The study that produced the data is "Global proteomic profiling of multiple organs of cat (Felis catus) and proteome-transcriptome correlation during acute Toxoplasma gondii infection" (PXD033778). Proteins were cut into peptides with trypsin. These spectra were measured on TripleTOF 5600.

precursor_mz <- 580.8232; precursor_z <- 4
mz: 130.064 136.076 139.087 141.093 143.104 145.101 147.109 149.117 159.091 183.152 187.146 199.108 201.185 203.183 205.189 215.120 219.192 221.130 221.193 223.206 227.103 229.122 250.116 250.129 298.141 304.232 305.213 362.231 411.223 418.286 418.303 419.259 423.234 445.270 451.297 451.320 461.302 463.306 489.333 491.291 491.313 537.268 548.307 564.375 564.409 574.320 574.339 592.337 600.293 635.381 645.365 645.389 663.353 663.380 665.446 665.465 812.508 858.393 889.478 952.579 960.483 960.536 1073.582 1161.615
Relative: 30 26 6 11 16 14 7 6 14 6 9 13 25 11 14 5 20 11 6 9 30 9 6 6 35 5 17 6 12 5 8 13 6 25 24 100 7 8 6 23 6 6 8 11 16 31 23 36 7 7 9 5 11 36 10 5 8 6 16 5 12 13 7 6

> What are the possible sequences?
[iTRAQ8plex]-WTAPEAINYGTFTIK[iTRAQ8plex], almost certain, 99%

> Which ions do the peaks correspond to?
y1+ = 451.320; y2+ = 564.409; y3+ = 665.446; y4+ = 812.508; b1+ = 491.291; b2+ = 592.337; b3+ = 663.380; b5+ = 889.478; b7+ = 1073.582; y6-H2O+ = 952.579; b2-H2O+ = 574.320; b3-H2O+ = 645.365; a3+ = 635.381; internal APE = 298.141; internal PEAI = 411.223; imm. Y = 136.076; imm. W = 159.091; tag ion = 305.213

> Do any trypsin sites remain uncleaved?
No site was missed.

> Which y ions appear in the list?
y1, y2, y3 and y4.

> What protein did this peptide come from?
Tyrosine-protein kinase (LCK, A0ABI8AM55), residues 417 to 431.